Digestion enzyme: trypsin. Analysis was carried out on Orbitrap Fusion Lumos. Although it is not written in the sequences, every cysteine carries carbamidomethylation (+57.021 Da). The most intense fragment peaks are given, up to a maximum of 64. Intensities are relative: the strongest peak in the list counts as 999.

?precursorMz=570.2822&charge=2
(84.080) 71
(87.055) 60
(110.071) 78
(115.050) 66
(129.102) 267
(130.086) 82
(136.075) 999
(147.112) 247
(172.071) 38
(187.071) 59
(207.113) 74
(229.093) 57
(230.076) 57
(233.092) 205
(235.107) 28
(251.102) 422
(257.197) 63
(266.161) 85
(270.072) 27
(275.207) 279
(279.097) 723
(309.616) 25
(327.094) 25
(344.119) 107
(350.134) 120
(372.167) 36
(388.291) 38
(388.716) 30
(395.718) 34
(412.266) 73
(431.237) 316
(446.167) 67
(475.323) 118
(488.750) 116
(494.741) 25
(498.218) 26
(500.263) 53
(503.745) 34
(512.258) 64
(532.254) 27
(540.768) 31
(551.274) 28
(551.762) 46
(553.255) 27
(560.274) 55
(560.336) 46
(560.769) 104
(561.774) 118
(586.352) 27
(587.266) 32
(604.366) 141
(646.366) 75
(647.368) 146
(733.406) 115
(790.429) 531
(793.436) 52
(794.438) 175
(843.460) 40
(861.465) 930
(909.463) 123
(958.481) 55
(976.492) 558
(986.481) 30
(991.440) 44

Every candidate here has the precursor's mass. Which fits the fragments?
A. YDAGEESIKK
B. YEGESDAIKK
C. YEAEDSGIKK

Option A, YDAGEESIKK. Matching the b and y ions to the spectrum gives 14 for A, 8 for B and 7 for C.

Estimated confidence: 99%
Ion assignments:
84.080	K-NH3 immonium
129.102	y1-H2O+
130.086	y1-NH3+
136.075	Y immonium
147.112	y1+
187.071	internal-DA
251.102	a2+
257.197	y2-H2O+
275.207	y2+
279.097	b2+
350.134	b3+
388.291	y3+
395.718	y7++
431.237	y8++
475.323	y4+
488.750	y9++
561.774	precursor-NH3++
586.352	y5-H2O+
604.366	y5+
733.406	y6+
790.429	y7+
843.460	y8-H2O+
861.465	y8+
958.481	y9-H2O+
976.492	y9+
Looks chimeric with: GGNDFSFHKK, 2+, precursor 568.78. Ions: b2+ 115.050, b3+ 229.093, b4+ 344.119, y3+ 412.266, y5+ 646.366, y6+ 793.436